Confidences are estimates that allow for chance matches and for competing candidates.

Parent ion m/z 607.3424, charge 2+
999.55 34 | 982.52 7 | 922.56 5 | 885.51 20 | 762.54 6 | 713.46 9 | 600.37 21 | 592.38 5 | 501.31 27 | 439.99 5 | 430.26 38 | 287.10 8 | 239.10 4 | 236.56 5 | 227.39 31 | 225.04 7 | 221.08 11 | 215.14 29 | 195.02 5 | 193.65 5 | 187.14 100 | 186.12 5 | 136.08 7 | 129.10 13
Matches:
- TLNGDLVAPSVK | 0.99
Modifications: none
Formula: C53H92N14O18
Monoisotopic mass: 1212.6714 Da
Precursor mass error: -1.0 ppm
Bond coverage: 6 of 11
Precursor neutral mass: 1212.670 Da
Order not shown by the fragments: T1-L2, G4-D5, P9-K12
Matched peaks: 129.10 = y(1)-H2O+ | 187.14 = a(2)+ | 215.14 = b(2)+ | 287.10 = NGD internal | 430.26 = y(4)+ | 501.31 = y(5)+ | 600.37 = y(6)+ | 713.46 = y(7)+ | 885.51 = y(9)+ | 982.52 = y(10)-NH3+ | 999.55 = y(10)+

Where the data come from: Taxon: Streptococcus pneumoniae D39. Experimental condition: strain: D39; material: cell lysate; medium: C+Y medium; time: exponential phase (OD600 0.2); extract: GFP-Trap pull-down. Digest: trypsin. Mass spectrometer: Orbitrap Exploris 480.